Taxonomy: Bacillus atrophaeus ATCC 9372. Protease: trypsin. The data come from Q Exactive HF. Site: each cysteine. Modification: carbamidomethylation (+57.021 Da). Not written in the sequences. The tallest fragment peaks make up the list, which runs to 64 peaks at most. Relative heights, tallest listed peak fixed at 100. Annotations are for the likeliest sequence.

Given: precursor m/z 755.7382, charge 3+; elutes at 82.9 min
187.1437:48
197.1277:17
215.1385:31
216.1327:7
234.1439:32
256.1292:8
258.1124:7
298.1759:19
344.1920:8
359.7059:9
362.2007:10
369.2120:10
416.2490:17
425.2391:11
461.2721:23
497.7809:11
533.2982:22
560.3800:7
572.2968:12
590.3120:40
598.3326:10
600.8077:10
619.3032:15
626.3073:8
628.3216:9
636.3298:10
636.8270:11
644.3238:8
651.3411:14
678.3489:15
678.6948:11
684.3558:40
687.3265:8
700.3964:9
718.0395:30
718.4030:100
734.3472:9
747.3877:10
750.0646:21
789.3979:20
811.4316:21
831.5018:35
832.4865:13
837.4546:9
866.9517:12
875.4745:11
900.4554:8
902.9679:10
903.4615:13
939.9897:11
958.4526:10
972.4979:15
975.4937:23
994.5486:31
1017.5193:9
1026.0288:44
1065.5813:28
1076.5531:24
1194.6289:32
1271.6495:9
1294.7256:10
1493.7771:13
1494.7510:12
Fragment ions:
a2+ 187.1437
b2-H2O+ 197.1277
b2+ 215.1385
y2-H2O+ 216.1327
y2+ 234.1439
b3-H2O+ 298.1759
y3-H2O+ 344.1920
y6++ 359.7059
y3+ 362.2007
b4-H2O+ 369.2120
y7++ 416.2490
y4+ 461.2721
y8++ 497.7809
y9++ 533.2982
y5-H2O+ 572.2968
y5+ 590.3120
b11++ 600.8077
b6-H2O+ 626.3073
b12++ 636.3298
b12++ M+1 636.8270
b6+ 644.3238
y18+++ 684.3558
y6-H2O+ 700.3964
y19+++ 718.0395
y6+ 718.4030
y13++ 747.3877
prec-NH3+++ 750.0646
y14++ 811.4316
y7+ 831.5018
y15-NH3++ 866.9517
y15++ 875.4745
b16++ 902.9679
b16++ M+1 903.4615
y16++ 939.9897
b9+ 972.4979
y17++ 975.4937
y8+ 994.5486
y18-NH3++ 1017.5193
y18++ 1026.0288
y9+ 1065.5813
y19++ 1076.5531
y10+ 1194.6289
b12+ 1271.6495
y13+ 1493.7771
Candidates, best first:
  ITTAEQKEAVEAYIKEVQSK, 0.99
Chemical formula: C99H165N25O35 | Calculated mass: 2264.1900 Da | Precursor error: +1.2 ppm | Share of listed intensity explained: 82% | From protein: Leucine--tRNA ligase (leuS, A0ABM5M0D6) | Organism: Bacillus atrophaeus | Neutral mass: 2264.193 Da